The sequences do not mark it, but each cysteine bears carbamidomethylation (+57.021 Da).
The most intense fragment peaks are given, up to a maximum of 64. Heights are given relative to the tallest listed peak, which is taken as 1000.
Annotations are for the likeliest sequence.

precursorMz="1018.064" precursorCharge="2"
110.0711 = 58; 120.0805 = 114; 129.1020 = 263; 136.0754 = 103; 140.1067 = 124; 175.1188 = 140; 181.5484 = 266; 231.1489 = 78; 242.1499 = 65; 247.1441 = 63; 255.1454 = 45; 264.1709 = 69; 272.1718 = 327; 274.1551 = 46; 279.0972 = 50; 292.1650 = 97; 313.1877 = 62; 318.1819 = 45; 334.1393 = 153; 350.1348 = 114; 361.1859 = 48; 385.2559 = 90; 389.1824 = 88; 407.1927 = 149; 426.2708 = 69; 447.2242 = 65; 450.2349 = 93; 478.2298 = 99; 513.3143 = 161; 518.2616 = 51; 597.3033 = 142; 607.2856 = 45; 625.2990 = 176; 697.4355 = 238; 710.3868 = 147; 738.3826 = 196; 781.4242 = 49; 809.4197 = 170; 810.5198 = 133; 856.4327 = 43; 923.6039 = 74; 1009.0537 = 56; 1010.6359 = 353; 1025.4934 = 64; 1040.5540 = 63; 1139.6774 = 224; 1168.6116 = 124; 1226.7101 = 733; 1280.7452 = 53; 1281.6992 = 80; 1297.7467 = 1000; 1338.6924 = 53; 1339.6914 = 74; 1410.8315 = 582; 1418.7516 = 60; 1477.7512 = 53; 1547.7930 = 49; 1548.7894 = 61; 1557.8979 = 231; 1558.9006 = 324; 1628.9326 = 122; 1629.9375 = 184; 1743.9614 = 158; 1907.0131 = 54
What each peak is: y1 +R 175.1188, y2 +P 272.1718, y3 +I 385.2559, y4 +Q 513.3143, y5 +K(+56.03) 697.4355, y6 +I 810.5198, y7 +L 923.6039, y8 +S 1010.6359, y9 +E 1139.6774, y10 +S 1226.7101, y11 +A 1297.7467, y12 +L 1410.8315, y13 +F 1557.8979, y14 +A 1628.9326, y15 +D 1743.9614, y16 +Y 1907.0131, b2 +KY 292.1650, b3 +D 407.1927, b4 +A 478.2298, b5 +F 625.2990, b6 +L 738.3826, b7 +A 809.4197, b9 +SE 1025.4934, b12 +SLI 1338.6924, y2-NH3 255.1454, b2-H2O 274.1551, b3-H2O 389.1824, b5-H2O 607.2856, a2 264.1709, a4 450.2349, a5 597.3033, a6 710.3868, a7 781.4242, parent-H2O^2+ 1009.0537, QI internal 242.1499, YD internal 279.0972, K(+56.03)Q internal 313.1877, DAF internal 334.1393, YDA internal 350.1348, IK(+56.03)Q internal 426.2708, DAFL internal 447.2242, F immonium 120.0805, Y immonium 136.0754, b12 13C 1339.6914, y13 13C 1558.9006, y14 13C 1629.9375
Top candidate: KYDAFLASESLIK(+56.03)QIPR
Posterior probability: 0.90
Mods: propionylation on K13 | Molecular formula: C94H151N23O27 | Bonds covered: 16 of 16 | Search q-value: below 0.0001 | Precursor neutral mass: 2034.113 Da | Order not fixed by the main ion series: none

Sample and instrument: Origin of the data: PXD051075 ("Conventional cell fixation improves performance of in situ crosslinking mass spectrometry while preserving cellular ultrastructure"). The study's record names Escherichia coli and Homo sapiens. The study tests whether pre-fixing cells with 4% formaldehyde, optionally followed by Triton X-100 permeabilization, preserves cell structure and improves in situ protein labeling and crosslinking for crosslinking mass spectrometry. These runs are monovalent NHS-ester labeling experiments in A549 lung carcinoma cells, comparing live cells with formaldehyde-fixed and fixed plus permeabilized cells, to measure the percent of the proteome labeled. Sample details: strain: A549; material: cells; treatment: 4% formaldehyde fixation; dose: 1 mM labeling reagent; time: 30 min labeling; medium: Ham's F-12K with 10% FBS. The sample was digested using trypsin. Fragmentation was carried out by HCD, with Orbitrap Eclipse as the instrument.